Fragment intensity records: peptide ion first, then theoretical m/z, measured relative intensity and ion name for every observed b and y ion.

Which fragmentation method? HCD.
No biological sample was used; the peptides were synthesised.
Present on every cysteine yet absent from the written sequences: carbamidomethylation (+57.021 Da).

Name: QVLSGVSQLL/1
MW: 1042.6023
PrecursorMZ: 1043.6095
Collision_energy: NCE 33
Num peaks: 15
132.102 11 y1
228.134 100 b2
245.186 20 y2
341.218 71 b3
373.245 9 y3
428.250 29 b4
460.277 10 y4
485.272 77 b5
584.340 52 b6
616.366 2 y6
671.372 18 b7
703.398 5 y7
799.431 19 b8
816.483 4 y8
912.515 10 b9

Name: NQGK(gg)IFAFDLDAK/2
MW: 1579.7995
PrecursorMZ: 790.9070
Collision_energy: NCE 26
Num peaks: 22
147.113 9 y1
218.150 25 y2
243.109 46 b2
300.130 6 b3
333.177 14 y3
446.261 13 y4
542.268 28 b4
561.288 19 y5
655.352 32 b5
669.856 27 y11^2
708.356 25 y6
733.886 41 y12^2
779.393 41 y7
802.421 21 b6
873.458 10 b7
926.462 100 y8
1020.526 9 b8
1039.546 83 y9
1248.637 6 b10
1281.684 12 y10
1338.705 73 y11
1363.664 13 b11

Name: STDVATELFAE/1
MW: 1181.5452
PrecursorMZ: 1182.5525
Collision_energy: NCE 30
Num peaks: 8
219.098 18 y2
304.114 90 b3
366.166 31 y3
403.182 98 b4
474.219 84 b5
575.267 37 b6
704.310 100 b7
817.394 71 b8

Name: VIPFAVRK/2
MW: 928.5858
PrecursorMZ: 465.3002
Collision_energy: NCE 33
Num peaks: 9
147.113 3 y1
213.160 10 b2
310.698 2 y5^2
359.224 100 y6^2
402.282 4 y3
415.766 2 y7^2
473.319 37 y4
620.388 41 y5
717.441 86 y6

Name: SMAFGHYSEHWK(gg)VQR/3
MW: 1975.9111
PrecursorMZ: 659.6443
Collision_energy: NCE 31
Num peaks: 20
175.119 15 y1
219.080 44 b2
290.117 27 b3
303.178 5 y2
402.246 8 y3
415.735 5 y5^2
484.265 5 y6^2
574.235 6 b10^2
592.302 8 y8^2
644.384 19 y4
673.834 29 y9^2
742.363 28 y10^2
770.874 69 y11^2
830.463 25 y5
844.408 61 y12^2
879.927 100 y13^2
967.522 8 y6
1010.404 8 b9
1183.597 16 y8
1346.660 5 y9

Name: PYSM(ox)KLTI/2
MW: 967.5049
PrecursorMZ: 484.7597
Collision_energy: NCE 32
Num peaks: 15
132.102 49 y1
233.150 100 y2
261.123 75 b2
312.147 8 b5^2
348.155 24 b3
368.689 19 b6^2
419.212 44 b7^2
436.233 4 y7^2
474.329 41 y4
495.191 24 b4
623.286 52 b5
708.396 83 y6
736.370 31 b6
837.417 13 b7
871.459 46 y7

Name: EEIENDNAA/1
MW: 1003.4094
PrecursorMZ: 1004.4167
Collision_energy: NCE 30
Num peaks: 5
259.092 100 b2
372.177 47 b3
501.219 19 b4
730.289 21 b6
915.369 16 b8

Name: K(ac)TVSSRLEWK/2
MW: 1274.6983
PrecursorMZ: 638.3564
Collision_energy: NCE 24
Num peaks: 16
147.113 20 y1
272.160 16 b2
333.192 78 y2
371.229 8 b3
462.235 2 y3
472.264 7 b8^2
502.780 6 y8^2
565.304 13 b9^2
701.394 3 b6
814.478 6 b7
818.452 8 y6
905.484 27 y7
943.521 100 b8
1004.552 32 y8
1105.600 10 y9
1129.600 23 b9

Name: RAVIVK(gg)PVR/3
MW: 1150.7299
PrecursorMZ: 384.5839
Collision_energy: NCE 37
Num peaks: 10
175.119 43 y1
186.124 10 y3^2
228.146 8 b2
274.187 14 y2
327.214 36 b3
371.240 100 y3
440.298 42 b4
539.366 25 b5
613.378 20 y4
712.446 8 y5

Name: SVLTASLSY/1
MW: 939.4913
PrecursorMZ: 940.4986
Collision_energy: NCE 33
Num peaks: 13
182.081 11 y1
187.108 100 b2
269.113 53 y2
300.192 80 b3
382.197 9 y3
401.239 70 b4
469.229 3 y4
472.277 26 b5
540.266 2 y5
559.309 22 b6
641.314 2 y6
672.393 6 b7
759.425 3 b8

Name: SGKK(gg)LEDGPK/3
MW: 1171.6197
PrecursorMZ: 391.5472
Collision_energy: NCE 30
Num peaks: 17
145.061 10 b2
147.113 13 y1
244.166 23 y2
273.156 4 b3
301.187 100 y3
314.692 3 b5^2
416.214 48 y4
436.727 6 b7^2
514.790 59 y8^2
515.294 30 b4
543.301 22 y9^2
545.257 50 y5
628.378 2 b5
658.341 36 y6
872.447 5 b7
900.479 7 y7
929.469 3 b8